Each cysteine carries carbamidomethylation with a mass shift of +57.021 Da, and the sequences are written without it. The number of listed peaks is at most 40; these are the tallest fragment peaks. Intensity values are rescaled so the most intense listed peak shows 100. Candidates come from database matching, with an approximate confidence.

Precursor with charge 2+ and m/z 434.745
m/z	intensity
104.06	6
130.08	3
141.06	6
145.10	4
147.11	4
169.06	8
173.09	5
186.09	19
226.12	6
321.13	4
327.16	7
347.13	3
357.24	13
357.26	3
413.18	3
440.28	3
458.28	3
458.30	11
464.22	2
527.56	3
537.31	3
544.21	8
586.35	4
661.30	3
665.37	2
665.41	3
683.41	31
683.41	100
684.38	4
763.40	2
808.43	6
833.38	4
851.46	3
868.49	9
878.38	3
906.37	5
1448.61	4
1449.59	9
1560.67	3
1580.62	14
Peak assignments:
147.11	y1
357.24	y3
458.30	y4
586.35	y5
683.41	y6
186.09	b2
130.08	y1-NH3
440.28	y4-H2O
665.41	y6-H2O
169.06	b2-NH3
868.49	prec
226.12	int(PQ)
327.16	int(PQT)
Call: ANPQTPLK
Est. probability: 99%
Modifications: none; Molecular formula: C38H65N11O12; Theoretical neutral mass: 867.4814 Da; Share of listed intensity explained: 56%; Bonds covered: 5 of 7; Source protein: Membrane protein insertase YidC (yidC, A0AAW8XHL2); Protein positions: 121-128

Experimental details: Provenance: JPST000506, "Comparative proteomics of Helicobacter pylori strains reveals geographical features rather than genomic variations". Conditions of this sample: organism: Helicobacter pylori. Protein digestion was performed with trypsin.